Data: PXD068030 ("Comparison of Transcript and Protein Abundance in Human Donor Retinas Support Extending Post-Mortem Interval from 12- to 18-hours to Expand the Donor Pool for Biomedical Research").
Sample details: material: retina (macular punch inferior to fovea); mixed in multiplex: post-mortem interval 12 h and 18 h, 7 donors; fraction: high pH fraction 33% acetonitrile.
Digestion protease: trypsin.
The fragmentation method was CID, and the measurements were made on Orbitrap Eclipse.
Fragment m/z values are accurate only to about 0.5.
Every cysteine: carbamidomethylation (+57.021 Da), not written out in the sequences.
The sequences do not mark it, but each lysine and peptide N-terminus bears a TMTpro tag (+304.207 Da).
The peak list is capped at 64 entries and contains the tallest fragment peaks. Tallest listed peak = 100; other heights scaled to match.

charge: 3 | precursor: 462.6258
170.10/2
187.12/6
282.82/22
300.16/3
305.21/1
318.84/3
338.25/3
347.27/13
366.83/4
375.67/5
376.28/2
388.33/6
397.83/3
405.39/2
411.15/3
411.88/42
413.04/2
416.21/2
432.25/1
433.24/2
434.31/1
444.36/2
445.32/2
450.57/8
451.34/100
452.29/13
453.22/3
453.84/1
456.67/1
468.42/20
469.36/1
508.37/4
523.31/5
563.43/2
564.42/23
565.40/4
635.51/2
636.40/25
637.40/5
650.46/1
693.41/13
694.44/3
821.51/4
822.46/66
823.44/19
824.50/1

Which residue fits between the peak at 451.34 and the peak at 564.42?
The spacing of 113.08 matches leucine or isoleucine (L/I), whose residue mass is 113.08.

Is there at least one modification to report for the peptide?
Modifications to report: none.

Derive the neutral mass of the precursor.
The value is 1384.856 Da, the product of (m/z − 1.00728) and 3.

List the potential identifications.
AFLGELK
Probability: 99%
Runners-up: none found

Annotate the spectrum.
282.82: y2(2+)
347.27: b4(2+) or y3(2+)
366.83: y4-H2O(2+)
375.67: y4(2+)
376.28: b1
411.88: b5(2+)
451.34: y1
452.29: y1 iso1
468.42: b6(2+)
523.31: b2
564.42: y2
565.40: y2 iso1
636.40: b3
637.40: b3 iso1
693.41: y3 or b4
822.46: b5
823.44: b5 iso1